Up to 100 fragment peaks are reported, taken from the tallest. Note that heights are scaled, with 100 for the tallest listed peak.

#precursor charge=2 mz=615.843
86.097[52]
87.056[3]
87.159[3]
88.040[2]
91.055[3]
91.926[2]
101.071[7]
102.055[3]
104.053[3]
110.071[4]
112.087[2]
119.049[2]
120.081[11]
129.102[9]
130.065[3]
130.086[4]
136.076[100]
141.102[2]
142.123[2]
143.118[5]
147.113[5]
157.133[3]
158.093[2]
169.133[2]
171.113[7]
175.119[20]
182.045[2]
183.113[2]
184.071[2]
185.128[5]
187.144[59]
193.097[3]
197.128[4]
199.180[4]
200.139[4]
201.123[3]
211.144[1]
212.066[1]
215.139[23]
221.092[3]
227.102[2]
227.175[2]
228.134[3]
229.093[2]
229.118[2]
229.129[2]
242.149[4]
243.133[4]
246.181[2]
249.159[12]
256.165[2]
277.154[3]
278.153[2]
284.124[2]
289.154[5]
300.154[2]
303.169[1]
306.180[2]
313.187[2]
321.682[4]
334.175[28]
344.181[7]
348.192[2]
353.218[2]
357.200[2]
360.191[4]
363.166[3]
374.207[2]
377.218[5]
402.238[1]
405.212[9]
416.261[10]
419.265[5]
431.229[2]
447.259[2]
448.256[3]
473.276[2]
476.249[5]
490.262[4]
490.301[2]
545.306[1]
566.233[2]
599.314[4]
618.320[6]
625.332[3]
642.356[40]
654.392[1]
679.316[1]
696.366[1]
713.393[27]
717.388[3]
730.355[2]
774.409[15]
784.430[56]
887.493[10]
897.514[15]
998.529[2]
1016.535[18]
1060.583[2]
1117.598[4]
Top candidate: TIELGVQSLDR - probable, 90%
Modifications: none
Share of listed intensity explained: 32%
Organism: Acetivibrio thermocellus
Peak annotations:
| m/z | ion |
|---|---|
| 187.144 | a2 |
| 86.097 | imm L/I |
| 215.139 | b2 |
| 175.119 | y1 |
| 1016.535 | y9 |
| 774.409 | y7 |
| 887.493 | y8 |
| 101.071 | imm Q |
| 344.181 | b3 |
| 618.320 | y5 |
| 197.128 | b2-H2O |
| 490.262 | y4 |
| 102.055 | imm E |
| 717.388 | y6 |
| 88.040 | imm D |
| 998.529 | y9-H2O |
| 300.154 | int. ELG |
| 158.093 | y1-NH3 |
| 112.087 | imm R-NH3 |

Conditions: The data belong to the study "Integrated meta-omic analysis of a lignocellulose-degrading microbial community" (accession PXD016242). The sample: organism: SEM1b microbial consortium (Ruminiclostridium thermocellum, Coprothermobacter proteolyticus, Methanothermobacter thermautotrophicus and others); material: cells from culture; medium: spruce cellulose medium; time: 13 h. Digestion: trypsin. Mass spectrometer Q Exactive, fragmentation HCD.